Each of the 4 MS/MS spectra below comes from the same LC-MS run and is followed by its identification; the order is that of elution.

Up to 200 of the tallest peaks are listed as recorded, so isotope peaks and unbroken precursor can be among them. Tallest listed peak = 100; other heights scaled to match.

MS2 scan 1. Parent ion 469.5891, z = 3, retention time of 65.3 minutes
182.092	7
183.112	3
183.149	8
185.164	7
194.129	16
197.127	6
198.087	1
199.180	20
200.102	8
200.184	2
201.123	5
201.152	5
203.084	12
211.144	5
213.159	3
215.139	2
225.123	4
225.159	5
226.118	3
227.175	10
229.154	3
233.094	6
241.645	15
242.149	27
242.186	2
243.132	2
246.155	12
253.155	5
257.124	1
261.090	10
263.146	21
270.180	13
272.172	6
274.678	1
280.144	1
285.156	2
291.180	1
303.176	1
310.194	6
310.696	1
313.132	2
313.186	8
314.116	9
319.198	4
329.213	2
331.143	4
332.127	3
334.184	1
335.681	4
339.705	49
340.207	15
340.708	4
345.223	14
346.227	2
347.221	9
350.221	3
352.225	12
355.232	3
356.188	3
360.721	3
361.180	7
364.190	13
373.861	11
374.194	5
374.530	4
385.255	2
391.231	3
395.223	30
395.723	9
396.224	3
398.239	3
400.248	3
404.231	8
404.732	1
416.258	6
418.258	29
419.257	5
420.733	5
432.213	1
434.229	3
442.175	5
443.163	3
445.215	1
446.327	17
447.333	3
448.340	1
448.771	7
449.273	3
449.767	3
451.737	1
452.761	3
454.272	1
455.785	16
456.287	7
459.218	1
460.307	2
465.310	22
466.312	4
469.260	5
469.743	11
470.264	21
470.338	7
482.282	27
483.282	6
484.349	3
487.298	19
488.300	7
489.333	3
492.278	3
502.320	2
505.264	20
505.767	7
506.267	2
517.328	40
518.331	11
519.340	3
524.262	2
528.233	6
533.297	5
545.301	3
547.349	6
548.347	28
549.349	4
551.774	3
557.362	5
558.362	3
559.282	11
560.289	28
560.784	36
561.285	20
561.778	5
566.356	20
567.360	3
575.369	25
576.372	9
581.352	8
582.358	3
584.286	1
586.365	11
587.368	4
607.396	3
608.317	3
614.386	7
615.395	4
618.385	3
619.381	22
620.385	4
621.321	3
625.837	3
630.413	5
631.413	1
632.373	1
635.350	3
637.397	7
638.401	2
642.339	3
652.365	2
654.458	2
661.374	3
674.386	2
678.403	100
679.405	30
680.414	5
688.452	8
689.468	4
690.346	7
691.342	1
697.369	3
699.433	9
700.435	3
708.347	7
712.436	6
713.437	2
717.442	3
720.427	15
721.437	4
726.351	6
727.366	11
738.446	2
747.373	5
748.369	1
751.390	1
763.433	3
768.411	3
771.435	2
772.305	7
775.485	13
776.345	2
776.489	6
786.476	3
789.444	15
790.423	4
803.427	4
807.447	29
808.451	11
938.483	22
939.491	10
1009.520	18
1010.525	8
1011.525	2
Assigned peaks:
| m/z | ion |
|---|---|
| 246.155 | y2 +AR |
| 345.223 | y3 +V |
| 482.282 | y4 +H |
| 241.645 | y4++ |
| 581.352 | y5 +V |
| 291.180 | y5++ |
| 678.403 | y6 +P |
| 339.705 | y6++ |
| 807.447 | y7 +E |
| 938.483 | y8 +M |
| 1009.520 | y9 +A |
| 505.264 | y9++ |
| 625.837 | y11++ +LQ |
| 270.180 | b2 +[Carbamyl]-LL |
| 398.239 | b3 +Q |
| 661.374 | y6-NH3 |
| 790.423 | y7-NH3 |
| 395.223 | y7-H2O++ |
| 560.289 | y10-H2O++ |
| 560.784 | y10-NH3++ |
| 608.317 | b11-NH3++ |
| 242.186 | a2 |
| 313.186 | internal-LQA |
| 314.116 | internal-AME-H2O |
| 331.143 | internal-QAM |
| 332.127 | internal-AME |
| 334.184 | internal-PVH |
| 340.207 | y6++ 13C |
| 340.708 | y6++ 13C2 |
| 346.227 | y3 13C |
| 395.723 | y7-H2O++ 13C |
| 396.224 | y7-H2O++ 13C2 |
| 483.282 | y4 13C |
| 505.767 | y9++ 13C |
| 506.267 | y9++ 13C2 |
| 561.285 | y10-NH3++ 13C |
| 582.358 | y5 13C |
| 679.405 | y6 13C |
| 680.414 | y6 13C2 |
| 808.451 | y7 13C |
| 939.491 | y8 13C |
| 1010.525 | y9 13C |
| 1011.525 | y9 13C2 |
ID: [Carbamyl]-LLQAMEPVHVAR
Assignment confidence: 0.99
Precursor mass error: -3.2 ppm
From protein: 26S proteasome non-ATPase regulatory subunit 5 (PSMD5, Q16401)
Species: Homo sapiens
Order not fixed by the main ion series: A11-R12

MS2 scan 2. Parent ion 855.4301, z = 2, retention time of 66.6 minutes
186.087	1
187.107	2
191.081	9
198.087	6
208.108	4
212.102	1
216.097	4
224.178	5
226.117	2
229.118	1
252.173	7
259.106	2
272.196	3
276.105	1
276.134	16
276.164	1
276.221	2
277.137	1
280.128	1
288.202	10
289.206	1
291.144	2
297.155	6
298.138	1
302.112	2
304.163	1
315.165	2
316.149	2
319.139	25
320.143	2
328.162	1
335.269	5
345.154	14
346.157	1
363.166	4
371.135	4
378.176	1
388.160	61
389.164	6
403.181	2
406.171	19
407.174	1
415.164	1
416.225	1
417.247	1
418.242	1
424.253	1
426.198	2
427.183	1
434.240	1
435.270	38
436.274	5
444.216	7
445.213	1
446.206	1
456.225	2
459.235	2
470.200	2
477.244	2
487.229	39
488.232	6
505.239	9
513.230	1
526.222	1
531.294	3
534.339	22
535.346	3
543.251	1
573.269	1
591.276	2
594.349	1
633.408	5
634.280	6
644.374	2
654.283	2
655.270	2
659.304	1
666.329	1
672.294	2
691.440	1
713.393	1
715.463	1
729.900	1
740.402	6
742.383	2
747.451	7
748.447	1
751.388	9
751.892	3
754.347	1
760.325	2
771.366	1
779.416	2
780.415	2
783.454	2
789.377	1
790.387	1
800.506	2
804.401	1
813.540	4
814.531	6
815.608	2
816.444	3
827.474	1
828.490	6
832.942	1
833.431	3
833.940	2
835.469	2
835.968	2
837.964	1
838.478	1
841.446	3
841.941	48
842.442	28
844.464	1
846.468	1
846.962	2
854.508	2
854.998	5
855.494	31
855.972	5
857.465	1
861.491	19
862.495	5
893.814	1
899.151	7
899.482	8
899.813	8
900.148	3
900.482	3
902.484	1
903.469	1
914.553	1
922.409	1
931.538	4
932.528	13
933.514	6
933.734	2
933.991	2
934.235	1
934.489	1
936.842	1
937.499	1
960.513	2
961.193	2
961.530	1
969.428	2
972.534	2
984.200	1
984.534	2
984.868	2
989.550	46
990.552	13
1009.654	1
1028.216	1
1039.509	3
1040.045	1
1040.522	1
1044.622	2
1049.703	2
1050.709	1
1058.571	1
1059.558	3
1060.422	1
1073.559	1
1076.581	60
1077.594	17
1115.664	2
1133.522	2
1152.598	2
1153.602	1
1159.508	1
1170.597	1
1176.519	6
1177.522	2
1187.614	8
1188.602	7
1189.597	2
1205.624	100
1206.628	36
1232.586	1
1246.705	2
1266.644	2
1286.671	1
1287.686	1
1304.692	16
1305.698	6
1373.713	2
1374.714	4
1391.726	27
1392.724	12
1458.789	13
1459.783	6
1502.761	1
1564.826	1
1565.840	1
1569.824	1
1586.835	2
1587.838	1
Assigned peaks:
| m/z | ion |
|---|---|
| 288.202 | y2 +IR |
| 435.270 | y3 +F |
| 534.339 | y4 +V |
| 633.408 | y5 +V |
| 747.451 | y6 +N |
| 861.491 | y7 +N |
| 932.528 | y8 +A |
| 989.550 | y9 +G |
| 1076.581 | y10 +S |
| 1205.624 | y11 +E |
| 1304.692 | y12 +V |
| 1391.726 | y13 +S |
| 191.081 | b1 +[Carbamyl]-F |
| 319.139 | b2 +Q |
| 406.171 | b3 +S |
| 505.239 | b4 +V |
| 634.280 | b5 +E |
| 1176.519 | b11 |
| 418.242 | y3-NH3 |
| 844.464 | y7-NH3 |
| 1058.571 | y10-H2O |
| 1059.558 | y10-NH3 |
| 1187.614 | y11-H2O |
| 1188.602 | y11-NH3 |
| 1286.671 | y12-H2O |
| 1373.713 | y13-H2O |
| 1502.761 | y14-NH3 |
| 751.388 | y14-H2O++ |
| 302.112 | b2-NH3 |
| 388.160 | b3-H2O |
| 487.229 | b4-H2O |
| 760.325 | b7-H2O |
| 1060.422 | b10-NH3 |
| 1159.508 | b11-NH3 |
| 291.144 | a2 |
| 378.176 | a3 |
| 477.244 | a4 |
| 186.087 | internal-AN |
| 187.107 | internal-SV |
| 198.087 | internal-QS-H2O |
| 216.097 | internal-QS |
| 229.118 | internal-VE |
| 297.155 | internal-QSV-H2O |
| 298.138 | internal-SVE-H2O |
| 315.165 | internal-QSV |
| 316.149 | internal-SVE |
| 328.162 | internal-NNV |
| 403.181 | internal-SVES |
| 289.206 | y2 13C |
| 320.143 | b2 13C |
| 389.164 | b3-H2O 13C |
| 407.174 | b3 13C |
| 436.274 | y3 13C |
| 488.232 | b4-H2O 13C |
| 535.346 | y4 13C |
| 751.892 | y14-H2O++ 13C |
| 862.495 | y7 13C |
| 990.552 | y9 13C |
| 1077.594 | y10 13C |
| 1177.522 | b11 13C |
| 1189.597 | y11-NH3 13C |
| 1206.628 | y11 13C |
| 1305.698 | y12 13C |
| 1374.714 | y13-H2O 13C |
| 1392.724 | y13 13C |
ID: [Carbamyl]-FQSVESGANNVVFIR
Assignment confidence: 0.99
Precursor mass error: -4.5 ppm
From protein: THUMP domain-containing protein 1 (THUMPD1, Q9NXG2)
Species: Homo sapiens
Order not fixed by the main ion series: I14-R15

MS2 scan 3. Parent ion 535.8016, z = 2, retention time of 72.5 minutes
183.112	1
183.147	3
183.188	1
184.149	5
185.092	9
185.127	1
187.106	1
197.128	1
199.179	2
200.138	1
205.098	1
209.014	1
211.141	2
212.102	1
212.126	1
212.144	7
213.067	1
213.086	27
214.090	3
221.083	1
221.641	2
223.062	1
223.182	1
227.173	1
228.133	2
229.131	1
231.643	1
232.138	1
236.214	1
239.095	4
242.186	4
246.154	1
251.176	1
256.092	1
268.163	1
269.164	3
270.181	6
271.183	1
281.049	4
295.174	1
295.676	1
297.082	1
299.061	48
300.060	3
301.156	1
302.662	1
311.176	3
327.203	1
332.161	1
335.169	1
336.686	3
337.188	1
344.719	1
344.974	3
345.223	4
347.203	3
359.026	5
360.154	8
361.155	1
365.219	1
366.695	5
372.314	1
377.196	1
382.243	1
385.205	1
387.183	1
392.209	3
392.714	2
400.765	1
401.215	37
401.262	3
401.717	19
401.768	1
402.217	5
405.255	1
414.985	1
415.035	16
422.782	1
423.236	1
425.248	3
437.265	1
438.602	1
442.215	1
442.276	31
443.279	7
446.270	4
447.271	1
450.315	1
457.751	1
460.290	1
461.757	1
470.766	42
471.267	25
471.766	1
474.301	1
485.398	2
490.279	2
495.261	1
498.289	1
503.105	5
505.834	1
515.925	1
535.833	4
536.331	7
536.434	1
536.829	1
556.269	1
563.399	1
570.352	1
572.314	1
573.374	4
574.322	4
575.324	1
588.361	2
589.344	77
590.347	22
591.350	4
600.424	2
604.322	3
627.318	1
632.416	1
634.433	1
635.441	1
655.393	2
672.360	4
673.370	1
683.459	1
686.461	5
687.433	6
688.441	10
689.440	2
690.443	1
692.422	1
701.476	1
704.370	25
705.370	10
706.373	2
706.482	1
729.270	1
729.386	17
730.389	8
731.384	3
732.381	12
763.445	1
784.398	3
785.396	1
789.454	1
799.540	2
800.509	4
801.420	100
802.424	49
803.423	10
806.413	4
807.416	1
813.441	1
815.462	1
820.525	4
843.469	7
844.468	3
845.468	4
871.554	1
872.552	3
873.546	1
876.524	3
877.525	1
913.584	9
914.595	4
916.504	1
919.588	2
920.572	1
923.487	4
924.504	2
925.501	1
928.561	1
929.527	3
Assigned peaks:
| m/z | ion |
|---|---|
| 246.154 | y2 +AR |
| 345.223 | y3 +V |
| 442.276 | y4 +P |
| 221.641 | y4++ |
| 589.344 | y5 +F |
| 295.174 | y5++ |
| 704.370 | y6 +D |
| 801.420 | y7 +P |
| 401.215 | y7++ |
| 270.181 | b2 +[Carbamyl]-LI |
| 229.131 | y2-NH3 |
| 425.248 | y4-NH3 |
| 572.314 | y5-NH3 |
| 784.398 | y7-NH3 |
| 392.209 | y7-H2O++ |
| 242.186 | a2 |
| 185.092 | internal-PD-CO |
| 197.128 | internal-PV |
| 213.086 | internal-PD |
| 268.163 | internal-PVA |
| 360.154 | internal-PDF |
| 214.090 | internal-PD 13C |
| 271.183 | b2 13C |
| 295.676 | y5++ 13C |
| 361.155 | internal-PDF 13C |
| 392.714 | y7-H2O++ 13C |
| 401.717 | y7++ 13C |
| 402.217 | y7++ 13C2 |
| 443.279 | y4 13C |
| 590.347 | y5 13C |
| 591.350 | y5 13C2 |
| 705.370 | y6 13C |
| 706.373 | y6 13C2 |
| 785.396 | y7-NH3 13C |
| 802.424 | y7 13C |
| 803.423 | y7 13C2 |
ID: [Carbamyl]-LIPDFPVAR
Assignment confidence: 0.99
Precursor mass error: -3.2 ppm
From protein: ATPase WRNIP1 (WRNIP1, Q96S55)
Species: Homo sapiens
Order not fixed by the main ion series: L1-I2, A8-R9

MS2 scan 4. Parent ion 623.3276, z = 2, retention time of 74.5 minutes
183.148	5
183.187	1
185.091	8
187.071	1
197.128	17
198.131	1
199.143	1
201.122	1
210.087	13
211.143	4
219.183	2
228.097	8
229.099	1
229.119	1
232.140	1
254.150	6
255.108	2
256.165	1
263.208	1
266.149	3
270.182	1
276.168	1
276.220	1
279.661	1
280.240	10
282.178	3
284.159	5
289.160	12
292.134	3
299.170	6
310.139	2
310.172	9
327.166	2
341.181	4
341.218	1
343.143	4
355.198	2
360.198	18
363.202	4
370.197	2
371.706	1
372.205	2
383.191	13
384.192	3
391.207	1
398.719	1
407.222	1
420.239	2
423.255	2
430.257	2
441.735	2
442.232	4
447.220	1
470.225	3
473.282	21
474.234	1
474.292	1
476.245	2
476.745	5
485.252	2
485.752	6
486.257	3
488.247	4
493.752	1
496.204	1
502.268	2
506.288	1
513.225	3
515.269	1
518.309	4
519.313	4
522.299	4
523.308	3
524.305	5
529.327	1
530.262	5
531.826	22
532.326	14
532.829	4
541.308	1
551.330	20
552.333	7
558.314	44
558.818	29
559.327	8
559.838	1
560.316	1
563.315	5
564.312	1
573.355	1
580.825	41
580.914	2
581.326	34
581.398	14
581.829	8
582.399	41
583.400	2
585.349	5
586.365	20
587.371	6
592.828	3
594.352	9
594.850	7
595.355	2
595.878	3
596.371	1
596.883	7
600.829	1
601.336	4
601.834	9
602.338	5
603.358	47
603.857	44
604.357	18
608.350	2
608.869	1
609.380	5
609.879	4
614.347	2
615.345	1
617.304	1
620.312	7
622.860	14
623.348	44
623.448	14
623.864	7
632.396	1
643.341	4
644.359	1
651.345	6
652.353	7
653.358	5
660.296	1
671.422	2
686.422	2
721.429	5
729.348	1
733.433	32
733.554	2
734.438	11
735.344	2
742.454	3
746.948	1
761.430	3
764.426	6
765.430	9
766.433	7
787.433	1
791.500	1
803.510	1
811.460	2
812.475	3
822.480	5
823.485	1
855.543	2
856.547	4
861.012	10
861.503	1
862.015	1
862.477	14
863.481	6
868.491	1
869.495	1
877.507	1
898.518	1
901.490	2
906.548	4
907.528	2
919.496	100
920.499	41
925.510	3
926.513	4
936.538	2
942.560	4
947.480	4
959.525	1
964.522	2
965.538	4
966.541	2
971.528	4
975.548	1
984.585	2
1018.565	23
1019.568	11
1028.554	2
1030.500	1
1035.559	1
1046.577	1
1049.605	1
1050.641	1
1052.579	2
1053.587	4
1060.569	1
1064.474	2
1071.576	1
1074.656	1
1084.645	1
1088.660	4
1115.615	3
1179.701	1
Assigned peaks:
| m/z | ion |
|---|---|
| 232.140 | y2 +GR |
| 289.160 | y3 +G |
| 360.198 | y4 +A |
| 473.282 | y5 +L |
| 586.365 | y6 +L |
| 733.433 | y7 +F |
| 862.477 | y8 +E |
| 919.496 | y9 +G |
| 1018.565 | y10 +V |
| 1115.615 | y11 +P |
| 558.314 | y11++ |
| 228.097 | b2 +[Carbamyl]-SP |
| 327.166 | b3 +V |
| 513.225 | b5 +GE |
| 660.296 | b6 +F |
| 901.490 | y9-H2O |
| 210.087 | b2-H2O |
| 299.170 | a3 |
| 254.150 | internal-PVG |
| 383.191 | internal-PVGE |
| 447.220 | internal-GEFL |
| 530.262 | internal-PVGEF |
| 643.341 | internal-PVGEFL |
| 229.099 | b2 13C |
| 384.192 | internal-PVGE 13C |
| 558.818 | y11++ 13C |
| 587.371 | y6 13C |
| 734.438 | y7 13C |
| 863.481 | y8 13C |
| 920.499 | y9 13C |
| 1019.568 | y10 13C |
ID: [Carbamyl]-SPVGEFLLAGGR
Assignment confidence: 0.90
Precursor mass error: -8.6 ppm
From protein: Tuberin (TSC2, P49815)
Species: Homo sapiens
Order not fixed by the main ion series: G11-R12

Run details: The material is from Homo sapiens. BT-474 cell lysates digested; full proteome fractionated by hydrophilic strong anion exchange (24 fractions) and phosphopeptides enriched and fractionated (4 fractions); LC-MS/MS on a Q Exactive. Conditions of this sample: strain: BT-474; material: cultured breast cancer cells; extract: full proteome, hydrophilic strong anion exchange fractionation; fraction: 5. The digest was prepared with trypsin. Acquired with HCD fragmentation.